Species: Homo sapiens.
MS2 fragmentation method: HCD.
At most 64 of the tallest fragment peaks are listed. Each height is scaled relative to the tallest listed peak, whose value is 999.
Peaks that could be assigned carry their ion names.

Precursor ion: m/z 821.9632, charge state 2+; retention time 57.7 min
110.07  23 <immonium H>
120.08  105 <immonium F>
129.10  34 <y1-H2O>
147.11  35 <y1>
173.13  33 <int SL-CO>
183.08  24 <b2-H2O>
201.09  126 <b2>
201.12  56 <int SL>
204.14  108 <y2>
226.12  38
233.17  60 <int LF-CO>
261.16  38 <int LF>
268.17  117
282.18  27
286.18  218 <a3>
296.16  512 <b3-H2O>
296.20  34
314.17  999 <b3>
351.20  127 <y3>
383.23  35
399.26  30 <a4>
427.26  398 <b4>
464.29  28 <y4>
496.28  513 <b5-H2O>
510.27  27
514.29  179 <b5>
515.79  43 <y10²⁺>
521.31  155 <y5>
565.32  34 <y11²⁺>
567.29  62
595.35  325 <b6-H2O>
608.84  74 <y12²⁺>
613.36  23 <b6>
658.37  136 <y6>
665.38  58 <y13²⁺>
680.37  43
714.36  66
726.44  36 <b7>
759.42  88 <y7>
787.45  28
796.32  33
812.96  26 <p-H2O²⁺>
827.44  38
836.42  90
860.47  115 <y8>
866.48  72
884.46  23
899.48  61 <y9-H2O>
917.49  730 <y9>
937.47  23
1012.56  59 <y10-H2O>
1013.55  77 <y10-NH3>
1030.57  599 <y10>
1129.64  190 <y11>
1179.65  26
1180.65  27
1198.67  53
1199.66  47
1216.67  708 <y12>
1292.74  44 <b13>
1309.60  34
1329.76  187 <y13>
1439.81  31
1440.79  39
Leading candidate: (ac)-ASLISVLGTTHGLFGK (high)
Modified residues: acetylation on the N-terminus | Molecular formula: C75H123N19O22 | Precursor error: +1.7 ppm | Explained intensity: 88% | Bond coverage: 14 of 15 | Source protein: Gastric triacylglycerol lipase (LIPF, P07098) | Species: Homo sapiens | Observed mass: 1641.912 Da